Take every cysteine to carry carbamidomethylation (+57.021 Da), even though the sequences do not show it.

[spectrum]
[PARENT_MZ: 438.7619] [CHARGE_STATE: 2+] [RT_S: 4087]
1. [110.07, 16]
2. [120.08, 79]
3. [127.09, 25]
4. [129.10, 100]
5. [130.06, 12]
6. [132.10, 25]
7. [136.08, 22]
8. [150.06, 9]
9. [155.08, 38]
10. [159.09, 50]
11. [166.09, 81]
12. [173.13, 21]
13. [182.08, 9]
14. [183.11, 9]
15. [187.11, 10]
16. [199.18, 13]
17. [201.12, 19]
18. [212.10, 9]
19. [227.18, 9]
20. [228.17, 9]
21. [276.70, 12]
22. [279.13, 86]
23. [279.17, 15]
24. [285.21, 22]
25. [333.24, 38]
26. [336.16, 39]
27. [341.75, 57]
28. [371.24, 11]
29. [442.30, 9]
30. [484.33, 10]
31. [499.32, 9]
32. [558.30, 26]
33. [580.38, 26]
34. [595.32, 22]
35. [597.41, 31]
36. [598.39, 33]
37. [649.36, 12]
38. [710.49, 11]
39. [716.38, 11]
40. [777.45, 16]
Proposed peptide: VKSLLGPY
Posterior probability: 0.95
Molecular formula: C42H69N9O11 | Matched intensity: 23% | Bond coverage: 5 of 7 | From protein: RNA cytidine acetyltransferase (NAT10, Q9H0A0) | Organism: Homo sapiens | Neutral mass: 875.509 Da | Residues whose order the peaks leave open: S3-L5
Fragment annotation:
182.08 → y(1)+
279.13 → y(2)+
336.16 → y(3)+
777.45 → y(7)+
228.17 → b(2)+
598.39 → b(6)+
580.38 → b(6)-H2O+
442.30 → internal-KSLL
136.08 → immonium Y

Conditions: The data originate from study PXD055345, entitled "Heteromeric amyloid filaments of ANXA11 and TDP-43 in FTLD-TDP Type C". Source organism: Homo sapiens. Sample conditions: material: prefrontal cortex, sarkosyl-insoluble filament extract; clinical group: FTLD-TDP type C; extract: sarkosyl-insoluble, chymotrypsin digest; fraction: 1. Protease: chymotrypsin. Run on Q Exactive Plus, fragmented with HCD.